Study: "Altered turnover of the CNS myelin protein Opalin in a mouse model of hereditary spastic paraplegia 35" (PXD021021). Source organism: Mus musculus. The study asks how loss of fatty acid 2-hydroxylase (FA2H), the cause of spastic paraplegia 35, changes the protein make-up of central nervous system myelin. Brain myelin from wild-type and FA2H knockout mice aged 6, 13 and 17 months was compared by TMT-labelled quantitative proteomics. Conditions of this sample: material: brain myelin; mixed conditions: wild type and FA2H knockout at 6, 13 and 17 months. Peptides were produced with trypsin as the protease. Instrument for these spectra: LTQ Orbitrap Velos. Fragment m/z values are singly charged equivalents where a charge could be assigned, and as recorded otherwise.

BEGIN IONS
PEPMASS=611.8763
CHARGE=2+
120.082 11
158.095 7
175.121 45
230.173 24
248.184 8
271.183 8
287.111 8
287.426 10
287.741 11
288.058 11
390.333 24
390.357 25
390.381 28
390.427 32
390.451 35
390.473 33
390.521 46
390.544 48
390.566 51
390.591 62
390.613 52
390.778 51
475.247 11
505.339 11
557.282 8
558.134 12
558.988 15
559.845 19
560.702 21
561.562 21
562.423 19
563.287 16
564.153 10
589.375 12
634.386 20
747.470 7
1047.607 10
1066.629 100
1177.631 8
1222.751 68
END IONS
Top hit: FK(+229.16)ELSTLR
Est. probability: 60%
Could also be: n/a
Neutral mass: 1221.738 Da
What each peak is:
120.082,F immonium
158.095,y1-NH3
175.121,y1
230.173,cleaved tag
271.183,y2-NH3
505.339,b2
589.375,y5
634.386,b3
747.470,b4
1222.751,parent